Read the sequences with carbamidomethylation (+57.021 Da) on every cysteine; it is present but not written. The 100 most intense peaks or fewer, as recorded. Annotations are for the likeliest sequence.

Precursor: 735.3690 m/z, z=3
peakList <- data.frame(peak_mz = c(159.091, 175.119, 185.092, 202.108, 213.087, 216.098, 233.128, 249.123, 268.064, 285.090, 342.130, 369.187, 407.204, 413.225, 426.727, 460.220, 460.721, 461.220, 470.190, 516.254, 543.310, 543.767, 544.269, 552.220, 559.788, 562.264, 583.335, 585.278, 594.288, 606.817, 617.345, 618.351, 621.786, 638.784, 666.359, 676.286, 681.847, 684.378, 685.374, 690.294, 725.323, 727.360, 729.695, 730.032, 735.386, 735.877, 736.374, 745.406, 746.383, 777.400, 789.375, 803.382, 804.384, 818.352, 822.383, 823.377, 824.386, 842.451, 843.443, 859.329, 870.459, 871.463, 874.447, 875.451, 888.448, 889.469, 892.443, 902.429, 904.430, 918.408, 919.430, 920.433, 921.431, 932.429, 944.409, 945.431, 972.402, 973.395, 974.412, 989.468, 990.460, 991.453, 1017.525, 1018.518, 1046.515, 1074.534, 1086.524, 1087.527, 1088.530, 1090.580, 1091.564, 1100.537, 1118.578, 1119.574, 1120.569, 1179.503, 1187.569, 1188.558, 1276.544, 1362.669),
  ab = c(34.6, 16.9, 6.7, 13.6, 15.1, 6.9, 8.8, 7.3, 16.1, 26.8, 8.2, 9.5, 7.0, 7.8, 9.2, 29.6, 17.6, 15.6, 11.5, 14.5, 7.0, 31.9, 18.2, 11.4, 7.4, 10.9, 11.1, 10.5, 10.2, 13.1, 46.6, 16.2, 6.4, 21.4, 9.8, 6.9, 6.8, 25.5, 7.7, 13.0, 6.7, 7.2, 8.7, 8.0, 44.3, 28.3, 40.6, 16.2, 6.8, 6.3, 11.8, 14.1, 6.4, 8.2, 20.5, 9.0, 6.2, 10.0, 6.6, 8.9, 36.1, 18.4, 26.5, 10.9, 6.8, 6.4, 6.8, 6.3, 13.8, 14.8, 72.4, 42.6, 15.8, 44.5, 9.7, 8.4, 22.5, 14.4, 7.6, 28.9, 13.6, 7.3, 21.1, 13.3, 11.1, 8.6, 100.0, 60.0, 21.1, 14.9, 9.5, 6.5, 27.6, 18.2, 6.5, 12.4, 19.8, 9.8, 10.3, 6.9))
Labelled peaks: 175.119 [y1], 407.204 [y3], 617.345 [y5], 745.406 [y6], 874.447 [y7], 989.468 [y8], 1086.524 [y9], 543.767 [y9^2], 1187.569 [y10], 594.288 [y10^2], 413.225 [b4], 583.335 [b6], 684.378 [b7], 870.459 [b8], 1017.525 [b9], 1118.578 [b10], 559.788 [b10^2], 585.278 [y10-H2O^2], 666.359 [b7-H2O], 426.727 [b8-H2O^2], 1090.580 [a10], 729.695 [parent-NH3^3], 342.130 [PDE internal], 470.190 [PDEQ internal], 159.091 [immonium W], 544.269 [y9^2 iso1], 618.351 [y5 iso1], 730.032 [parent-NH3^3 iso1], 871.463 [b8 iso1], 875.451 [y7 iso1], 1087.527 [y9 iso1], 1088.530 [y9 iso2], 1119.574 [b10 iso1], 1120.569 [b10 iso2]
Likeliest peptide: GRAQGLTWFTPDEQPLMTR (0.99)
Modifications: none
Calculated monoisotopic mass: 2203.0844 Da
Explained intensity: 44%
Cleavages seen: 12 of 18
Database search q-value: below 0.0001
Taxon: Ectocarpus siliculosus
Measured neutral mass: 2203.085 Da

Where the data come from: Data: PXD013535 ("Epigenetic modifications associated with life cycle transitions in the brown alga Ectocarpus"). Species of origin: Ectocarpus siliculosus. The sample was digested using trypsin. The fragmentation method was HCD, and the measurements were made on Q Exactive HF-X.